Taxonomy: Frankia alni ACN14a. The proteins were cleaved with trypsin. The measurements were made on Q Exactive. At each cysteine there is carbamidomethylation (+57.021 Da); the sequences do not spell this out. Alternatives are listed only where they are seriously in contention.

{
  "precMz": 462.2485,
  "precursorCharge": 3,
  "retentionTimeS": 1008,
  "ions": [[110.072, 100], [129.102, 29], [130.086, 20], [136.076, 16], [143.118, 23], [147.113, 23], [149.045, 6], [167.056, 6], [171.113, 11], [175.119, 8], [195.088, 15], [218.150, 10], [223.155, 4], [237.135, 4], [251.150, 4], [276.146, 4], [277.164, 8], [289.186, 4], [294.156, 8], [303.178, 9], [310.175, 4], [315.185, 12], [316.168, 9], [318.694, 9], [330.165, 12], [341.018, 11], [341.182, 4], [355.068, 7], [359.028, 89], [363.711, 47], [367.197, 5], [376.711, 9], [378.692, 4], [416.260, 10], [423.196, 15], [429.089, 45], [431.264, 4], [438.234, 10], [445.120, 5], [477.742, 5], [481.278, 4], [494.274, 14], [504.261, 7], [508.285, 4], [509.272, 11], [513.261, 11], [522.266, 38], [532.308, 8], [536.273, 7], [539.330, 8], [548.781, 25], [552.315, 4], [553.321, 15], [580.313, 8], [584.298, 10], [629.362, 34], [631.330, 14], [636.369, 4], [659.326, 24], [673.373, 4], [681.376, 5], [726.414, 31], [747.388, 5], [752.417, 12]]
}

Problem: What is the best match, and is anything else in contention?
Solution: HGVEVHPPTAAAAK, 99%

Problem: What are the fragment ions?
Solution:
mz,ion
110.072,imm H
129.102,y1-H2O+
130.086,y1-NH3+
147.113,y1+
195.088,b2+
218.150,y2+
237.135,int. VH
276.146,b3-H2O+
289.186,y3+
294.156,b3+
315.185,y7++
330.165,b6++
341.182,int. PTAA
363.711,y8++
367.197,int. PPTA
378.692,b7++
423.196,b4+
431.264,y5+
438.234,int. PPTAA
477.742,b9++
494.274,a5+
504.261,b5-H2O+
509.272,int. PPTAAA
513.261,b10++
522.266,b5+
532.308,y6+
548.781,b11++
584.298,b12++
629.362,y7+
631.330,a6+
659.326,b6+
726.414,y8+

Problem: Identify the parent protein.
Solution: Pyrroline-5-carboxylate reductase (proC, Q0RS26), residues 41 to 54.